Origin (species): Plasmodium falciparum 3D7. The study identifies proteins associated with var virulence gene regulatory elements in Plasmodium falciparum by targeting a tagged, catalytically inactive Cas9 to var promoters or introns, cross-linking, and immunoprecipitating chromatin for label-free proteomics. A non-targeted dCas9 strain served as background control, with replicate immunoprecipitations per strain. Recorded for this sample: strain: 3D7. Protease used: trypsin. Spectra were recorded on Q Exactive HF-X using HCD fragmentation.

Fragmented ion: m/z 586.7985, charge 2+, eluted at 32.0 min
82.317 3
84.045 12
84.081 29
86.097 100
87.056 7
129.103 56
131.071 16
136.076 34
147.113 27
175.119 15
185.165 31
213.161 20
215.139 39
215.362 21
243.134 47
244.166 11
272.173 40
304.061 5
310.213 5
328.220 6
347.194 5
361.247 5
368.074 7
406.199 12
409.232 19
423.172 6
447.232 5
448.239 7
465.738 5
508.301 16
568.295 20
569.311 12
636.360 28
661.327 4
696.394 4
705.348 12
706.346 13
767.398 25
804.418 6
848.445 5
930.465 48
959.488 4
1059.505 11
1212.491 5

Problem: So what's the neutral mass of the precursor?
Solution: Computed: 1171.582 Da. Method: (m/z − 1.00728) × 2.

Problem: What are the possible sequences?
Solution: IEYMQVHPR - confident

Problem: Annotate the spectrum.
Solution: 84.045 imm E-18 | 86.097 imm L/I | 136.076 imm Y | 175.119 y1 | 215.139 a2 | 243.134 b2 | 272.173 y2 | 406.199 b3 | 409.232 y3 | 423.172 int YMQ | 465.738 y7^2 | 508.301 y4 | 636.360 y5 | 767.398 y6 | 930.465 y7 | 1059.505 y8

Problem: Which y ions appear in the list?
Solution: y1, y2, y3, y4, y5, y6, y7 and y8.

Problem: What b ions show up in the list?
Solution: b2 and b3.